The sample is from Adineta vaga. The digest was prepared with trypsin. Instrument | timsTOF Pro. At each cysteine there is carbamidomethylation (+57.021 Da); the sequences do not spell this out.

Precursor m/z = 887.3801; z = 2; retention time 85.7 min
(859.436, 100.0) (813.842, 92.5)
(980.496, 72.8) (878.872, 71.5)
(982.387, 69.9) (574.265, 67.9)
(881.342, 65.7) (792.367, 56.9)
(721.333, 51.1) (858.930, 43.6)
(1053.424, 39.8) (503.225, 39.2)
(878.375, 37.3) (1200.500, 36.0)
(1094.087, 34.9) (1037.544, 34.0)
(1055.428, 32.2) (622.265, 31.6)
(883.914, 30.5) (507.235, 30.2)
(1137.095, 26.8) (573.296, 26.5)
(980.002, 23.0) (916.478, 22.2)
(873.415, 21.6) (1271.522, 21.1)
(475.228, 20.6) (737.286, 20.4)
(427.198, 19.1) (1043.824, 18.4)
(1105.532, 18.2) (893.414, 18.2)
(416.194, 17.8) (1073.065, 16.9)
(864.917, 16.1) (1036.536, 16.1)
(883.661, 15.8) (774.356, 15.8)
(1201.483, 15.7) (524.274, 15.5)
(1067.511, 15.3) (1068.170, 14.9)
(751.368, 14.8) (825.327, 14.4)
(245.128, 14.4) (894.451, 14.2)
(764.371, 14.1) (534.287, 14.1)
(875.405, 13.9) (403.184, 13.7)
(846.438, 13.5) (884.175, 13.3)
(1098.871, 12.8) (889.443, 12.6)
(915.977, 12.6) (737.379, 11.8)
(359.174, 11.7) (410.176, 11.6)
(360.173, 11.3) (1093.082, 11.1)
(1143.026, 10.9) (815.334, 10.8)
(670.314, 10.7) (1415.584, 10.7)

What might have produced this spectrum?
FPNGSAFATGSDDATCR
P(correct): 0.99

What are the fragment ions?
b2 = 245.128; b3 = 359.174; b4 = 416.194; a5 = 475.228; b5 = 503.225; y4 = 507.235; b6 = 574.265; y5 = 622.265; b7 = 721.333; y6 = 737.286; a8 = 764.371; b8-H2O = 774.356; b8 = 792.367; y16^2 = 813.842; b9-H2O = 875.405; precursor-H2O^2 = 878.375; precursor-NH3^2 = 878.872; y8 = 881.342; b9 = 893.414; y9 = 982.387; y10 = 1053.424; y11 = 1200.500; y12 = 1271.522; y14 = 1415.584

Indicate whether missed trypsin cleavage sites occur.
Zero missed sites.